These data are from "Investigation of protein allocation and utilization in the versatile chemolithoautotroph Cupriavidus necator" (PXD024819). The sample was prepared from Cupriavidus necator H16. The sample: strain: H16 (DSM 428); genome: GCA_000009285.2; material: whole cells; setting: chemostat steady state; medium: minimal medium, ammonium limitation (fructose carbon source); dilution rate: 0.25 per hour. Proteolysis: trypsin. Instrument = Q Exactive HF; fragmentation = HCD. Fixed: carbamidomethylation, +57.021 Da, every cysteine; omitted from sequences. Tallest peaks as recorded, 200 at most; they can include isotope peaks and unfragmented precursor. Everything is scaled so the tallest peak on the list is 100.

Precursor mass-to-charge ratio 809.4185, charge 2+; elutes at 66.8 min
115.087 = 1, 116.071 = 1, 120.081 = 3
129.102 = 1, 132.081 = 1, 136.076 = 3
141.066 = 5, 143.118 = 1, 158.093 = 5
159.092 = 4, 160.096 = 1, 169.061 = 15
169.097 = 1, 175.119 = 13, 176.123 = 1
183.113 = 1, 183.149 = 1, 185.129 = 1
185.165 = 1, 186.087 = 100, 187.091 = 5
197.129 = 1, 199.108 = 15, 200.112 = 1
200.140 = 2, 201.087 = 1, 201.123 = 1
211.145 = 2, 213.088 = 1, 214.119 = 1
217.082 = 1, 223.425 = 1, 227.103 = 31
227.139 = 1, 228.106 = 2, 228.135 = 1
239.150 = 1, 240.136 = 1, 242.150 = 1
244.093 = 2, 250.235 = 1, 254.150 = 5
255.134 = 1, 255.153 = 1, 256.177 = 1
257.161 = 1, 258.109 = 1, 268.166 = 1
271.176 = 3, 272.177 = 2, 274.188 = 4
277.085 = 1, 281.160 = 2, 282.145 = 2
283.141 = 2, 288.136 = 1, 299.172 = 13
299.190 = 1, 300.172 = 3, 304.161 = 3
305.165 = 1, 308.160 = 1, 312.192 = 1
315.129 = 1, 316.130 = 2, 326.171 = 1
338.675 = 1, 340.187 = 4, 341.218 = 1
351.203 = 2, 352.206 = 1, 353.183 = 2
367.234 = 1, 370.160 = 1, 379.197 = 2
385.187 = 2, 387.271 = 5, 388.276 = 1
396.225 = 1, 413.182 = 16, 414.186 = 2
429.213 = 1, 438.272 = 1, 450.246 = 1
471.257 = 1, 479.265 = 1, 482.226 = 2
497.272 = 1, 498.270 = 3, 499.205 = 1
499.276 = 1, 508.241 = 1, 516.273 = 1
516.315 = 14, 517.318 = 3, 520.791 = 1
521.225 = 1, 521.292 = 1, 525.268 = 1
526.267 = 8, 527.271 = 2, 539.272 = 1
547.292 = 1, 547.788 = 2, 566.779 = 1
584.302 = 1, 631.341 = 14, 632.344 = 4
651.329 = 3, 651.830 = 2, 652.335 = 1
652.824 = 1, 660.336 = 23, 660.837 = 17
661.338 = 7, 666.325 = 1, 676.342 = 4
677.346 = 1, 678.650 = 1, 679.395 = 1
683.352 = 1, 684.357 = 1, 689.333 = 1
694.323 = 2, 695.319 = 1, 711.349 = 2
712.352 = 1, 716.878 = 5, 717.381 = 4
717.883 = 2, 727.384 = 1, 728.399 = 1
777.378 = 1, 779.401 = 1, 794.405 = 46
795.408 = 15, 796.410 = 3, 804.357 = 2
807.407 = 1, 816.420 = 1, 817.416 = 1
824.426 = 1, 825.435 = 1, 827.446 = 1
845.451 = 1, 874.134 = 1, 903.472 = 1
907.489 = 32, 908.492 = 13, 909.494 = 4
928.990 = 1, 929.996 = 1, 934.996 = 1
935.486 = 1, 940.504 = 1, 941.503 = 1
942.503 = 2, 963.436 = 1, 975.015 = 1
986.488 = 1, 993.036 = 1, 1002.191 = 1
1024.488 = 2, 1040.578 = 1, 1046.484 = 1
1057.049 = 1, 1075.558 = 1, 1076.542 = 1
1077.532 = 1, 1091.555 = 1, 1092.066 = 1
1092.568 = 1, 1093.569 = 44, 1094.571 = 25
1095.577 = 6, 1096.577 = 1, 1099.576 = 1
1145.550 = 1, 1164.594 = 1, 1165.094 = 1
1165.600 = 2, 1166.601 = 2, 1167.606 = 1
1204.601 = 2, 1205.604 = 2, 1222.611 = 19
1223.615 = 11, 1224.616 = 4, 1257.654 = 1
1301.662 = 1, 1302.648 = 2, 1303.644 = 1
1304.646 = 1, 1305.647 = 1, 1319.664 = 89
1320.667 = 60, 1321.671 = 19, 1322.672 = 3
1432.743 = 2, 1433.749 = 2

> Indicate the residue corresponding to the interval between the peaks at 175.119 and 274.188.
Between the peaks lies a gap of 99.069, matching valine (V), for which the residue mass is 99.068.

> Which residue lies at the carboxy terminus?
Arginine (R).

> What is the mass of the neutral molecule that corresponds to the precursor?
Evaluating 2 × (m/z − 1.00728) gives 1616.822 Da.

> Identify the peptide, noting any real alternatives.
ANLPEWLYDELVR
Match confidence: high, 99%
Lower-ranked matches: n/a

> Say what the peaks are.
y1 = 175.119, y2 = 274.188, y3 = 387.271, y4 = 516.315, y5 = 631.341, y6 = 794.405, y7 = 907.489, y8 = 1093.569, y8^2 = 547.292, y9 = 1222.611, y10 = 1319.664, y10^2 = 660.336, y11 = 1432.743, y11^2 = 716.878, b2 = 186.087, b3 = 299.172, b4 = 396.225, b5 = 525.268, b6 = 711.349, b7 = 824.426, y2-18 = 256.177, y2-17 = 257.161, y6-17 = 777.378, y8-18 = 1075.558, y8-17 = 1076.542, y9-18 = 1204.601, y10-18 = 1301.662, y10-17 = 1302.648, y10-18^2 = 651.329, b2-17 = 169.061, b3-18 = 281.160, b3-17 = 282.145, b4-17 = 379.197, b5-17 = 508.241, b6-17 = 694.323, b7-17 = 807.407, a2 = 158.093, a3 = 271.176, a5 = 497.272, a6 = 683.352, int LP-28 = 183.149, int PE-28 = 199.108, int NL-28 = 200.140, int LP = 211.145, int PE = 227.103, int NL = 228.135, int WL-28 = 272.177, int EW-28 = 288.136, int WL = 300.172, int EW = 316.130, int LPE = 340.187, int PEW = 413.182, int EWL = 429.213, int LYDE = 521.225, int LPEW = 526.267, int PEWLY = 689.333, int PEWLYD = 804.357, immonium Y = 136.076, immonium W = 159.092, immonium W 13C = 160.096, y1 13C = 176.123, b2 13C = 187.091, int PE-28 13C = 200.112, int PE 13C = 228.106, y3 13C = 388.276, int PEW 13C = 414.186, y4 13C = 517.318, int LPEW 13C = 527.271, y8^2 13C = 547.788, y5 13C = 632.344, y10-18^2 13C = 651.830, y10-18^2 13C2 = 652.335, y10^2 13C = 660.837, y10^2 13C2 = 661.338, a6 13C = 684.357, b6 13C = 712.352, y11^2 13C = 717.381, y11^2 13C2 = 717.883, y6 13C = 795.408, y6 13C2 = 796.410, b7 13C = 825.435, y7 13C = 908.492, y7 13C2 = 909.494, y8 13C = 1094.571, y8 13C2 = 1095.577, y8 13C3 = 1096.577, y9-18 13C = 1205.604, y9 13C = 1223.615, y9 13C2 = 1224.616, y10-17 13C = 1303.644, y10-17 13C2 = 1304.646, y10-17 13C3 = 1305.647, y10 13C = 1320.667, y10 13C2 = 1321.671, y10 13C3 = 1322.672, y11 13C = 1433.749